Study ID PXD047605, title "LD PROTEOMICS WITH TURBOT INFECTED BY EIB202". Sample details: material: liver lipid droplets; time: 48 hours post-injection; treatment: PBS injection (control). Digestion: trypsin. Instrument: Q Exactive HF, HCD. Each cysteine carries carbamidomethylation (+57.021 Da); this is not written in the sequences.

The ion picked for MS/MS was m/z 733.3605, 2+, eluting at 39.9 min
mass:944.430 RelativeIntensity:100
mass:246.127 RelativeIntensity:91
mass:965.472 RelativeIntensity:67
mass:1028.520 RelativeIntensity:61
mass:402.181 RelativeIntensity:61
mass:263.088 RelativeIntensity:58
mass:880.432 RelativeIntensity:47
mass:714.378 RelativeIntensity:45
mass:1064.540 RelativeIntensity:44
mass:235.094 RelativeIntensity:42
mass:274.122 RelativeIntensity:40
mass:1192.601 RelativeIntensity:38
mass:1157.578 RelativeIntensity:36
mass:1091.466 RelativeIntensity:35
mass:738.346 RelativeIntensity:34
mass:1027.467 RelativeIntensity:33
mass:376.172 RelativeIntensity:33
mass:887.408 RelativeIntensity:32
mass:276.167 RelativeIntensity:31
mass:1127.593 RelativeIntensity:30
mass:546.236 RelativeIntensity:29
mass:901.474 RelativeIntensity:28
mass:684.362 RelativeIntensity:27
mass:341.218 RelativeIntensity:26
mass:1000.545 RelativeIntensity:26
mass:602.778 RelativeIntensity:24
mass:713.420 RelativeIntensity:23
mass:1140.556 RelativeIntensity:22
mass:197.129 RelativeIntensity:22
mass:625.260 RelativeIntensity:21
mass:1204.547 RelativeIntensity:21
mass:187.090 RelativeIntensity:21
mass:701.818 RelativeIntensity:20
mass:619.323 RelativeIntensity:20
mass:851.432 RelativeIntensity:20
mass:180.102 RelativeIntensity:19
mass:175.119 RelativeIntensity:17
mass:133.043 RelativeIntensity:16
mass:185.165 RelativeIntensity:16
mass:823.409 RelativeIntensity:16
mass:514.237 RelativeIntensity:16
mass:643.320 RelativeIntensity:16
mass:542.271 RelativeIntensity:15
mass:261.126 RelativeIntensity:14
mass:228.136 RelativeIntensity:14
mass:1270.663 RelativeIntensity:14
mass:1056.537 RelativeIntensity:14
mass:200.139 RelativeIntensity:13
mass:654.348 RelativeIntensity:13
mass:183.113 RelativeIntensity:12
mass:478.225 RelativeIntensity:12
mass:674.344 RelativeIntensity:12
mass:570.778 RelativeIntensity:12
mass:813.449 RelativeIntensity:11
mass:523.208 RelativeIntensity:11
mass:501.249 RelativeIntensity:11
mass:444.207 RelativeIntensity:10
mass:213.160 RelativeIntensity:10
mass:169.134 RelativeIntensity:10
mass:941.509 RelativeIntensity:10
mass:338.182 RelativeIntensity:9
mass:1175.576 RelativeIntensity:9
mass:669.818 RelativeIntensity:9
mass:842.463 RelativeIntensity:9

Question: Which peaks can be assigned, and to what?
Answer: 175.119 = y1+ +R | 276.167 = y2+ +T | 478.225 = y4+ +SD | 625.260 = y5+ +M(ox) | 738.346 = y6+ +L | 851.432 = y7+ +L | 965.472 = y8+ +N | 1064.540 = y9+ +V | 1192.601 = y10+ +Q | 274.122 = b2+ +CL | 402.181 = b3+ +Q | 501.249 = b4+ +V | 674.344 = y6-CH4SO+ | 901.474 = y8-CH4SO+ | 1000.545 = y9-CH4SO+ | 1175.576 = y10-NH3+ | 133.043 = a1+ | 246.127 = a2+ | 341.218 = int(LQV)

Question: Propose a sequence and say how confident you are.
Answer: {"CLQVNLLM(ox)SDTR": 0.99}
Probable co-eluting peptide: MMLM(ox)GPM(ox)TGFYR [z=2] - 263.088 = b2+ | 338.182 = y2+ | 376.172 = b3+ | 523.208 = b4+ | 542.271 = y4+ | 643.320 = y5+ | 887.408 = y7+ | 944.430 = y8+ | 1091.466 = y9+ | 1204.547 = y10+